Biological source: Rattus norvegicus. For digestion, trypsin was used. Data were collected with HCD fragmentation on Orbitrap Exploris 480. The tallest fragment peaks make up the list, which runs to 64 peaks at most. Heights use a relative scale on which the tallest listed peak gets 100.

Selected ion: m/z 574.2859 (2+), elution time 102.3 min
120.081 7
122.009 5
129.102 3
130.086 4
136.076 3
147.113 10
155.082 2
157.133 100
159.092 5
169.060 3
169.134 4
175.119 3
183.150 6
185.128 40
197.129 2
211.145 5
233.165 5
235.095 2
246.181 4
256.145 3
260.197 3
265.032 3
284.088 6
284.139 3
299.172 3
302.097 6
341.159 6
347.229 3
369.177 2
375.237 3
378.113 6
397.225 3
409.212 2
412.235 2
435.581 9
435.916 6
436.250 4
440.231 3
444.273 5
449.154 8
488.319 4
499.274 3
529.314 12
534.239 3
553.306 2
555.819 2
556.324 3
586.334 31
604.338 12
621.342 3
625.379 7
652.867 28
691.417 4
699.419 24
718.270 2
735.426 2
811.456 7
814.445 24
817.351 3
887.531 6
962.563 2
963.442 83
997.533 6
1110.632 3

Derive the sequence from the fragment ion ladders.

The precursor, m/z 574.2859 with charge state 2+, has neutral mass 1146.557 Da.

y ladder as read from the C-terminus, with water plus a proton (19.018) as the base:
y1 147.113: +128.095 = K
y2 246.181: +99.068 = V
y4 529.314: +283.133 = a gap (could be P + W, in either order)
y5 586.334: +57.020 = G
y6 699.419: +113.085 = L/I
y7 814.445: +115.026 = D
y8 963.442: +148.997 = C(+45.99)
Taking the last y ion from MH+ leaves 184.12 = a gap (could be A + L/I, in either order)

b ladder as read from the N-terminus, with a proton (1.007) as the base:
b2 185.128: +184.121 = a gap (could be A + L/I, in either order)
b4 449.154: +264.026 = a gap (could be C(+45.99) + D, in either order)

The steps fix (184.121 Da)C[Methylthio]DLG(283.133 Da)VK, where a mass stands for residues that they leave open. Read L as L or I.

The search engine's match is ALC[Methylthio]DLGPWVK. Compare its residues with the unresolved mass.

184.121 Da is AL, whose residues add up to 184.121.
283.133 Da is PW, whose residues add up to 283.132.
The peptide's calculated mass is 1146.557 Da.

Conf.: confident
Peak labels:
ion	m/z
y1-H2O	129.102
y1-NH3	130.086
y1	147.113
int(GP)	155.082
a2	157.133
imm W	159.092
b2	185.128
y2	246.181
int(PW-CO)	256.145
int(C[Methylthio]D)	265.032
int(PW)	284.139
int(GPW)	341.159
int(LC[Methylthio]D)	378.113
int(GPWV)	440.231
b4	449.154
y4	529.314
y5	586.334
y6	699.419
y7	814.445
y8	963.442